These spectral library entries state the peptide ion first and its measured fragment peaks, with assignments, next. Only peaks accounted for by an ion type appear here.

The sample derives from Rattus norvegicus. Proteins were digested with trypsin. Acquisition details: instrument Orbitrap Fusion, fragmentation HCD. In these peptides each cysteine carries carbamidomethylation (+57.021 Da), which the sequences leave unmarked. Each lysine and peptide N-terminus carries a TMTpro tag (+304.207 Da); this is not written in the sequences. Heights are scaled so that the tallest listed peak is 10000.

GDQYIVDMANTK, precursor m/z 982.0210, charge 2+
451.3196 10000 "y1" / 305.2142 9734 "intact tag" / 768.3843 9449 "b4" /
477.2622 9300 "b2" / 362.2355 5585 "b1" / 1095.5621 4904 "b7" /
740.3892 4759 "a4" / 881.4692 4480 "b5" / 605.3211 4319 "b3" /
552.3676 3211 "y2" / 666.4094 2475 "y3" / 868.4857 2452 "y5" /
853.4724 1955 "a5" / 1082.5802 1490 "y7" / 737.4471 1443 "y4" /
649.3829 1343 "y3-NH3"
Chance of being right: 90%

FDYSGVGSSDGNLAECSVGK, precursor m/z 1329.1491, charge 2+
567.3094 10000 "b2" / 508.3410 7484 "y2" / 451.3194 4067 "y1" /
305.2141 3219 "intact tag" / 452.2821 3019 "b1" / 874.4257 2406 "b5" /
730.3716 2399 "b3" / 424.2867 2048 "a1" / 973.4920 1940 "b6" /
694.4408 1738 "y4" / 607.4087 1654 "y3" / 854.4702 1542 "y5" /
702.3776 1274 "a3" / 817.4028 1209 "b4" / 945.4982 1095 "a6" /
1054.5502 816 "y7" / 965.5021 798 "y6-H2O" / 983.5117 681 "y6" /
789.4072 670 "a4" / 1338.6915 623 "y10" / 1030.5107 570 "b7"
Chance of being right: 99%